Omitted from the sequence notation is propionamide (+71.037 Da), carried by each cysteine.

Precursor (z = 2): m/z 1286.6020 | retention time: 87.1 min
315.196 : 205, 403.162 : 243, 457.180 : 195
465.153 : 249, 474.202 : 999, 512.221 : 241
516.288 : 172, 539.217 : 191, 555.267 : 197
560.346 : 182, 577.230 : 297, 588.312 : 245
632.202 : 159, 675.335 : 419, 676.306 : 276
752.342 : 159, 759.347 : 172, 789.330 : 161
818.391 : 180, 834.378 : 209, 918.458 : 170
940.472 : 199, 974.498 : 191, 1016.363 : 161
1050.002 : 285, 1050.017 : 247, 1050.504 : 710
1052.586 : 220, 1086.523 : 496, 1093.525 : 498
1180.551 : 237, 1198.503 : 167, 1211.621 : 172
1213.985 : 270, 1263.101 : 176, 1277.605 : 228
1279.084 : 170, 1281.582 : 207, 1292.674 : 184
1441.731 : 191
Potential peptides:
1) DCLAPSTLCSFISSSSGVSGVGAER (prob. 90%)
Share of listed intensity explained: 27%; Backbone bonds with an ion: 6 of 24; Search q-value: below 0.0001; Protein match: Calcium/calmodulin-dependent protein kinase type 1D (CAMK1D, Q8IU85); Taxon: Homo sapiens; Observed mass: 2571.189 Da
Identified fragments:
315.196 : 205 ?, 403.162 : 243 b3, 457.180 : 195 ?
465.153 : 249 ?, 474.202 : 999 b4, 512.221 : 241 ?
516.288 : 172 ?, 539.217 : 191 ?, 555.267 : 197 ?
560.346 : 182 ?, 577.230 : 297 ?, 588.312 : 245 y6
632.202 : 159 ?, 675.335 : 419 y7, 676.306 : 276 ?
752.342 : 159 ?, 759.347 : 172 b7, 789.330 : 161 ?
818.391 : 180 ?, 834.378 : 209 ?, 918.458 : 170 y10
940.472 : 199 ?, 974.498 : 191 ?, 1016.363 : 161 ?
1050.002 : 285 y21^2+, 1050.017 : 247 ?, 1050.504 : 710 ?
1052.586 : 220 ?, 1086.523 : 496 ?, 1093.525 : 498 ?
1180.551 : 237 ?, 1198.503 : 167 ?, 1211.621 : 172 ?
1213.985 : 270 ?, 1263.101 : 176 ?, 1277.605 : 228 precursor-H2O^2+
1279.084 : 170 ?, 1281.582 : 207 ?, 1292.674 : 184 ?
1441.731 : 191 ?

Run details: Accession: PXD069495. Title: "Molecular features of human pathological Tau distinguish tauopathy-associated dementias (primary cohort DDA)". Biological source: Homo sapiens. Experimental condition: material: cerebral cortex; clinical group: chronic traumatic encephalopathy; extract: sarkosyl-insoluble fraction. Protein digestion was performed with trypsin. MS/MS acquired on timsTOF Pro.